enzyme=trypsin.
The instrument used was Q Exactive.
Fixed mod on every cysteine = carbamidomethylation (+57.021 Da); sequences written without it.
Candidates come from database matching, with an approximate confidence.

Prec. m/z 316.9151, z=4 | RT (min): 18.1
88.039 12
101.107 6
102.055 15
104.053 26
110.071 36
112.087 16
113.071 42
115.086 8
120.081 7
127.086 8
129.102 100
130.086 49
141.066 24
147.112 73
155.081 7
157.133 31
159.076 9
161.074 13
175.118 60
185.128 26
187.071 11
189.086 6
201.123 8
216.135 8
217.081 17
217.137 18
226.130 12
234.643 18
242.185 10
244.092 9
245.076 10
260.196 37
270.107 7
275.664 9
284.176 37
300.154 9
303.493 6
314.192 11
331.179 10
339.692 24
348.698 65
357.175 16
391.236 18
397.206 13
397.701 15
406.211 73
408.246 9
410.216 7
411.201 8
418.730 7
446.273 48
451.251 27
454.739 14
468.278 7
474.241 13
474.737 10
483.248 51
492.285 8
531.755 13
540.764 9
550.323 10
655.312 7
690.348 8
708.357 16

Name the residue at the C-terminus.
Arginine (R).

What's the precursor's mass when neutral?
1263.631 Da, found by subtracting 1.00728 from the m/z and multiplying the difference by 4.

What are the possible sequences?
IADGPDEVHRR, high, 99%

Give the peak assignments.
{"88.04": "imm D", "102.06": "imm E", "110.07": "imm H", "112.09": "imm R-NH3", "127.09": "int(GP-CO)", "155.08": "int(GP)", "157.13": "a2", "159.08": "int(AD-CO)", "175.12": "y1", "185.13": "b2", "187.07": "int(AD)", "217.08": "int(DE-CO)", "226.13": "y3-NH3++", "234.64": "y3++", "244.09": "int(ADG)", "245.08": "int(DE)", "270.11": "int(DGP)", "275.66": "y4-NH3++", "284.18": "y4++", "300.15": "b3", "303.49": "y7+++", "314.19": "y2-NH3", "339.69": "y5-H2O++", "348.70": "y5++", "357.18": "b4", "397.21": "y6-H2O++", "397.70": "y6-NH3++", "406.21": "y6++", "451.25": "y3-NH3", "454.74": "y7++", "468.28": "y3", "474.24": "y8-H2O++", "474.74": "y8-NH3++", "483.25": "y8++", "531.76": "y9-H2O++", "540.76": "y9++", "550.32": "y4-NH3"}